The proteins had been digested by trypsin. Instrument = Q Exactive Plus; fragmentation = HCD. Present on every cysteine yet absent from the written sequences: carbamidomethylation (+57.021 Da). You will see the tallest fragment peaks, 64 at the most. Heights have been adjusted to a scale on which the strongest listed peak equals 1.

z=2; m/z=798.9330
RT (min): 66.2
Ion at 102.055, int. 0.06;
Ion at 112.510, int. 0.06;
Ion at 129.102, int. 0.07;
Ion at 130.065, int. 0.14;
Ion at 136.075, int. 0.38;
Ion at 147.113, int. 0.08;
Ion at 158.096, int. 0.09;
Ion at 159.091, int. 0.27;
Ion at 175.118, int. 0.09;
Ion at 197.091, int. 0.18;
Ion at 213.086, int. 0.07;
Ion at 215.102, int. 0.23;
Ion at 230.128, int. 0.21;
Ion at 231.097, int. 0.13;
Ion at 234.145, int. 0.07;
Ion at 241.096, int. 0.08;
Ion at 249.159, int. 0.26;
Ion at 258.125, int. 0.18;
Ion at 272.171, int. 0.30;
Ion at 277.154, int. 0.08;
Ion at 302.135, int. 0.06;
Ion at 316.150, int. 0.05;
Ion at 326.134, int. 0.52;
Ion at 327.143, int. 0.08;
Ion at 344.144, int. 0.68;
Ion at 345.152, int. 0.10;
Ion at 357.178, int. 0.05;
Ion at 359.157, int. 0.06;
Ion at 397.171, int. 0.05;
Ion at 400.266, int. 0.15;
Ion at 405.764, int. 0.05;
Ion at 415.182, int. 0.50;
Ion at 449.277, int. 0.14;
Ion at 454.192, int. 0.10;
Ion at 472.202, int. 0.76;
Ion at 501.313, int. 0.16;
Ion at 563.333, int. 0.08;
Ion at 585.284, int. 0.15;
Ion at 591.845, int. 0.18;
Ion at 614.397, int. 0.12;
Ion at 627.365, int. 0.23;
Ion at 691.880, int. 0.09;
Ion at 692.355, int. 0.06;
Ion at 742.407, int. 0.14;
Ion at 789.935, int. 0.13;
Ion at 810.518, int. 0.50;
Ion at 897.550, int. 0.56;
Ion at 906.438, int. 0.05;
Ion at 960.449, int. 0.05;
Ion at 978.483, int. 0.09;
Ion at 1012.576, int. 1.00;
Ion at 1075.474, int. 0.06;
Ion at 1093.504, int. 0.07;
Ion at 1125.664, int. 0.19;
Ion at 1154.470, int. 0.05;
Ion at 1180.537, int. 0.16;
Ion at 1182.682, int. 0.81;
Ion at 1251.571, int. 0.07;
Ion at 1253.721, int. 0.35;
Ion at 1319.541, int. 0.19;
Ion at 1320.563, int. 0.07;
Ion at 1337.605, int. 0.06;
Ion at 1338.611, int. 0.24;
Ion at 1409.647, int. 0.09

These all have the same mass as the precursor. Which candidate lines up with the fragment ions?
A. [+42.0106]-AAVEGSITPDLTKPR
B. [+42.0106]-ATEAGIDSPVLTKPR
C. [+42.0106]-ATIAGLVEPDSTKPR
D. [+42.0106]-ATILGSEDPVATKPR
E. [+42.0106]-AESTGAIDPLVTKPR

B

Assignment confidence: confident
Fragment ions:
| m/z | ion |
|---|---|
| 102.06 | imm(E) |
| 175.12 | y1 |
| 197.09 | b2-H2O |
| 213.09 | internal TE-H2O |
| 215.10 | b2 |
| 231.10 | internal TE |
| 272.17 | y2 |
| 302.14 | internal TEA |
| 316.15 | a3 |
| 326.13 | b3-H2O |
| 344.14 | b3 |
| 357.18 | internal AGID |
| 359.16 | internal TEAG |
| 397.17 | b4-H2O |
| 400.27 | y3 |
| 405.76 | y7²⁺ |
| 415.18 | b4 |
| 449.28 | y8²⁺ |
| 454.19 | b5-H2O |
| 472.20 | b5 |
| 501.31 | y4 |
| 563.33 | y10²⁺ |
| 585.28 | b6 |
| 591.85 | y11²⁺ |
| 614.40 | y5 |
| 627.37 | y12²⁺ |
| 691.88 | y13²⁺ |
| 742.41 | y14²⁺ |
| 810.52 | y7 |
| 897.55 | y8 |
| 1012.58 | y9 |
| 1125.66 | y10 |
| 1182.68 | y11 |
| 1253.72 | y12 |